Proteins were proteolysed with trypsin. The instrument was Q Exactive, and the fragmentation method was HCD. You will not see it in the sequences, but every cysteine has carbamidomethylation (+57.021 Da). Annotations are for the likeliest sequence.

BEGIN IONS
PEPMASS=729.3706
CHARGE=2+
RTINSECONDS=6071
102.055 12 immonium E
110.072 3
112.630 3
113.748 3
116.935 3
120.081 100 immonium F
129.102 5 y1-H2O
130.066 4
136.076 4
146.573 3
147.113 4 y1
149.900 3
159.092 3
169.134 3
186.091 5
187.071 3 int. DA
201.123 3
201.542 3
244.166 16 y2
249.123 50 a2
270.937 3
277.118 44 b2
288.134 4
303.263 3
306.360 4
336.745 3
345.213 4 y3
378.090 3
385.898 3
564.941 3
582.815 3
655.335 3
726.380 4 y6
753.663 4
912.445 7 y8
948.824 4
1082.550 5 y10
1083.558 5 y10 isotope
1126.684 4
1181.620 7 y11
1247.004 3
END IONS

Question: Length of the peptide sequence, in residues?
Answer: 13 residues long.

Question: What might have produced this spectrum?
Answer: FEVGLDASFFTPK (confidence 99%)

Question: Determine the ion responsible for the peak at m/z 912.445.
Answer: The annotation at m/z 912.445 is y8, which stands for the last 8 residues (DASFFTPK), charge 1+.

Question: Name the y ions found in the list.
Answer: y1, y2, y3, y6, y8, y10 and y11.

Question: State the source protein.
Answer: Bm2195, isoform a (Bm2196, A0A1P6BTH6), residues 76 to 88.

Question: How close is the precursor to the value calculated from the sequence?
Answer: By calculation the m/z is 729.3692, which means an error of +1.9 ppm.